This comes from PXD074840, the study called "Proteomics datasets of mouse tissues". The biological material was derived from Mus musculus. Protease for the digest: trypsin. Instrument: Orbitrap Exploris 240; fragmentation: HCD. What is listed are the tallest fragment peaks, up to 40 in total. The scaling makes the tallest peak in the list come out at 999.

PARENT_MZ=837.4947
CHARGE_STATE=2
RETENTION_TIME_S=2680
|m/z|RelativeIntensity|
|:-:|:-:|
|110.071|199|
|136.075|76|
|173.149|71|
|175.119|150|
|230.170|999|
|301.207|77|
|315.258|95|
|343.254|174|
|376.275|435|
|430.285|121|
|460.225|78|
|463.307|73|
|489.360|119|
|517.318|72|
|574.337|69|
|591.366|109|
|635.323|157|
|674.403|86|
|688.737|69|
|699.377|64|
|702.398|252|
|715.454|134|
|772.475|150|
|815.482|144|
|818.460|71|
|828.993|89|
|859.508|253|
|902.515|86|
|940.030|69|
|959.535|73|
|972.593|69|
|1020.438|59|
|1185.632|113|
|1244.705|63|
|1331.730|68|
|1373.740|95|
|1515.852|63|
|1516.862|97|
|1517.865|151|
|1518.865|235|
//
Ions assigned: 376.275 (y1 +K(tmt)), 489.360 (y2 +I), 715.454 (y4 +PE), 772.475 (y5 +G), 859.508 (y6 +S), 972.593 (y7 +I), 1244.705 (y10 +SGQ), 1331.730 (y11 +S), 343.254 (b1 +(tmt)-L), 430.285 (b2 +S), 517.318 (b3 +S), 574.337 (b4 +G), 702.398 (b5 +Q), 815.482 (b6 +I), 902.515 (b7 +S), 959.535 (b8 +G), 1185.632 (b10 +PE), 315.258 (a1), 674.403 (a5), 230.170 (cleaved tag)
Top candidate: (tmt)-LSSGQISGPEIK(tmt)
Confidence: confident
Elemental formula: C68[13C]8H130N16[15N]2O23
Monoisotopic mass: 1672.9765 Da
Error: -1.0 ppm
Bonds covered: 10 of 11
From protein: AHNAK nucleoprotein (Ahnak, E9Q616)
Position in protein: 5286-5297
Residues whose order the peaks leave open: P9-E10